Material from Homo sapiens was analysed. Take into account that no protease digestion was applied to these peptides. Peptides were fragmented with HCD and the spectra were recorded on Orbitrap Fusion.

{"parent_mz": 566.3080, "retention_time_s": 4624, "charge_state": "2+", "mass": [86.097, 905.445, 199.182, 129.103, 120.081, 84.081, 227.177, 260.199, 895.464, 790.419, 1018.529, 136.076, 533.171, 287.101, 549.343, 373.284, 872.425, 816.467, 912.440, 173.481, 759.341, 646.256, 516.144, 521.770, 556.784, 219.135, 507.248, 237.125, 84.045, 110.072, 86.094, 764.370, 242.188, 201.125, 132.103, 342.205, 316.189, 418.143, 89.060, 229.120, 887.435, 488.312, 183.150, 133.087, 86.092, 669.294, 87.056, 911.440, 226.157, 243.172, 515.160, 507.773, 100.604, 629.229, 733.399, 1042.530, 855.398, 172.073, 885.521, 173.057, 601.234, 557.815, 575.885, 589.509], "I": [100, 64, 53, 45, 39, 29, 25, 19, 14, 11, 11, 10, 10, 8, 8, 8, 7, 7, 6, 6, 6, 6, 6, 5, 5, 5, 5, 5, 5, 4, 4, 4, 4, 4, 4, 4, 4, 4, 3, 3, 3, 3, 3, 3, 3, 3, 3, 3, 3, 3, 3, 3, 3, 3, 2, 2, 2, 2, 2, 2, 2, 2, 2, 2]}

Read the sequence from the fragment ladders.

From precursor m/z 566.3080 and charge 2+, the neutral mass comes to 1130.601 Da.

y-ion series, C-terminus onward, starting at 19.018 (water plus a proton):
y1 132.103: +113.085 = L/I
y2 260.199: +128.096 = K
y3 373.284: +113.085 = L/I
y4 488.312: +115.028 = D
y6 733.399: +245.087 = a gap that could be M + N
y7 790.419: +57.020 = G
y8 905.445: +115.026 = D
y9 1018.529: +113.084 = L/I
Step from the final y ion to the whole peptide (MH+): 113.08 = L/I

The b-ion series, read from the N-terminus, with a start of 1.007 (one proton):
b2 227.177: +226.170 = perhaps L/I + L/I
b3 342.205: +115.028 = D
b ion 759.341: +417.136 = residues not identified by this step
b ion 872.425: +113.084 = L/I
MH+ minus water minus the last b ion: 241.17 = a gap that could be K + L/I

What the steps support is LLDG[245.087]DLKL; they leave the rest open. L stands for leucine or isoleucine, which have the same mass.

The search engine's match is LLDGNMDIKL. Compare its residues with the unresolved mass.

245.087: NM, 245.083 by calculation
The peptide's calculated mass is 1130.601 Da.

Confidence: 0.95
Peak assignments: 132.103 is y1, 260.199 is y2, 373.284 is y3, 488.312 is y4, 733.399 is y6, 790.419 is y7, 905.445 is y8, 1018.529 is y9, 227.177 is b2, 342.205 is b3, 759.341 is b7, 872.425 is b8, 242.188 is y2-H2O, 243.172 is y2-NH3, 887.435 is y8-H2O, 855.398 is b8-NH3, 199.182 is a2, 172.073 is internal-GN, 173.057 is internal-DG, 201.125 is internal-LD-CO, 229.120 is internal-LD, 287.101 is internal-DGN, 418.143 is internal-DGNM, 84.081 is imm(K-NH3), 86.097 is imm(L/I), 87.056 is imm(N)